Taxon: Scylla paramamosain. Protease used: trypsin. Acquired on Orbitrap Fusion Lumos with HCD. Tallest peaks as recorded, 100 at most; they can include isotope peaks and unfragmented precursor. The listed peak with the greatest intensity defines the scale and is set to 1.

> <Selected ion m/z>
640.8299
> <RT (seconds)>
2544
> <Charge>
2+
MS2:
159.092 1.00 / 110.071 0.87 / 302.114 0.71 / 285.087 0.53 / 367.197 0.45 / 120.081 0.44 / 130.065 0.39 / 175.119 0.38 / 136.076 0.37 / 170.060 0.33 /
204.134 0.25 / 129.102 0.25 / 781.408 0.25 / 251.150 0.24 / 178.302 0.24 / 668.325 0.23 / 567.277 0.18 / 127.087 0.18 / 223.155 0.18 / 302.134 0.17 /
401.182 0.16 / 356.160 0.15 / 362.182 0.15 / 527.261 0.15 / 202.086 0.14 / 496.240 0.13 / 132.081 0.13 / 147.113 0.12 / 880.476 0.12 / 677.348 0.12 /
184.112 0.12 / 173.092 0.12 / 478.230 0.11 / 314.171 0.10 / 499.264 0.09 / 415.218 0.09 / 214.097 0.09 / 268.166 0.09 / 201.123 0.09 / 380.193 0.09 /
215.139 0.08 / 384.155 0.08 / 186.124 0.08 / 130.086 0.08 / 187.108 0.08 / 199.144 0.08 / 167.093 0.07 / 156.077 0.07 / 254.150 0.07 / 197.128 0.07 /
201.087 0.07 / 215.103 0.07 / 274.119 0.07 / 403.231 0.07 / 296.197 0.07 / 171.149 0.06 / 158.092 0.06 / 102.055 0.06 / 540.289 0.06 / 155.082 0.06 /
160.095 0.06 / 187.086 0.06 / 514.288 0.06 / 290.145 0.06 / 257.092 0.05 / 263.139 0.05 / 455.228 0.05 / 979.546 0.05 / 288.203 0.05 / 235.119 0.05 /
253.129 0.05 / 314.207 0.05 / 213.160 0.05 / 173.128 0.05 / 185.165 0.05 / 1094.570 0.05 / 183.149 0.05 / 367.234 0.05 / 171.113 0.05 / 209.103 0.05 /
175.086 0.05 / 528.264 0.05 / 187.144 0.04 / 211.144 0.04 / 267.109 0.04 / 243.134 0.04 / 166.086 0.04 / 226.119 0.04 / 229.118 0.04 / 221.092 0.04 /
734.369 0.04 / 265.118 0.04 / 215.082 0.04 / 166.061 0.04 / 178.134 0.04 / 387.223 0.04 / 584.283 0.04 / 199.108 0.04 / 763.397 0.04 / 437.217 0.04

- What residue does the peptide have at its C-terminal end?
  K = lysine.

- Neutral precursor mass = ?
  1279.645 Da [(m/z − 1.00728) × 2].

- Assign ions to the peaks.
  147.11 y1
204.13 y2
367.20 y3
496.24 y4
567.28 y5
668.33 y6
781.41 y7
880.48 y8
979.55 y9
1094.57 y10
302.11 b2
401.18 b3
129.10 y1-H2O
130.09 y1-NH3
186.12 y2-H2O
187.11 y2-NH3
478.23 y4-H2O
763.40 y7-H2O
274.12 a2
296.20 int(VLT-H2O)
302.13 int(TAE)
314.17 int(DVV)
314.21 int(VLT)
415.22 int(LTAE)
102.06 imm(E)
136.08 imm(Y)
159.09 imm(W)
160.10 imm(W) iso1

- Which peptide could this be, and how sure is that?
  WDVVLTAEYGK
Chance of being right: 99%
Close rivals: n/a

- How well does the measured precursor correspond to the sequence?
  The theoretical value, m/z 640.8297, yields a relative error of +0.3 ppm.

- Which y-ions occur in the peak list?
  y1, y2, y3, y4, y5, y6, y7, y8, y9 and y10.

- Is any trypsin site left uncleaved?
  No site was missed.